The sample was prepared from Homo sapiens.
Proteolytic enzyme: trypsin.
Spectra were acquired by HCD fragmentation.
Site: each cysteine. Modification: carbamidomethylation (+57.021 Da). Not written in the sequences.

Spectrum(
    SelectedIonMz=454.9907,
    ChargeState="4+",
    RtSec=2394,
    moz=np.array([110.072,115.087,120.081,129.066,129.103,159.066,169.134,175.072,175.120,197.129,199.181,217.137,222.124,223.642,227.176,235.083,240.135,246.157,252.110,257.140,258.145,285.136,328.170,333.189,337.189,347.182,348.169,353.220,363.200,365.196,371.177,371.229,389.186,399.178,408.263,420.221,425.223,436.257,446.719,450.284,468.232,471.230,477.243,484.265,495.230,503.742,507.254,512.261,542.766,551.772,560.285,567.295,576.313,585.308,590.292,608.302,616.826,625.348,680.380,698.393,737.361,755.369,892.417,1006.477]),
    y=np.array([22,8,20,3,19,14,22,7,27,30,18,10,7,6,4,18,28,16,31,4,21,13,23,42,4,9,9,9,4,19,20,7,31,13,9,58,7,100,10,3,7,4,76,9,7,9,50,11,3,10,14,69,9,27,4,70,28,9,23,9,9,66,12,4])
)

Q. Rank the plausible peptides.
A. EKPVMLLNHFTSSSAR, probability 0.99

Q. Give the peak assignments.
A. 110.072 immonium H | 120.081 immonium F | 169.134 internal PV-CO | 175.072 internal SS | 175.120 y1 | 197.129 internal PV | 199.181 internal LL-CO | 227.176 internal LL | 240.135 b2-H2O | 246.157 y2 | 252.110 internal NH | 257.140 internal HF-CO | 258.145 b2 | 285.136 internal HF | 328.170 internal PVM | 333.189 y3 | 337.189 b3-H2O | 365.196 internal LNH | 399.178 internal NHF | 420.221 y4 | 436.257 b4-H2O | 446.719 y8++ | 495.230 y9-NH3++ | 503.742 y9++ | 507.254 y5 | 512.261 internal LNHF | 551.772 y10-NH3++ | 560.285 y10++ | 567.295 b5-H2O | 585.308 b5 | 590.292 y6-H2O | 608.302 y6 | 616.826 y11++ | 680.380 b6-H2O | 698.393 b6 | 737.361 y7-H2O | 755.369 y7 | 1006.477 y9

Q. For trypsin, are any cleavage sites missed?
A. It has none.

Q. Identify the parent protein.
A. Zinc finger CCHC domain-containing protein 14 (ZCCHC14, Q8WYQ9), residues 456 to 471.

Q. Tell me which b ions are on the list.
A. b2, b5 and b6.

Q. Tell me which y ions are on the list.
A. y1, y2, y3, y4, y5, y6, y7, y8, y9, y10 and y11.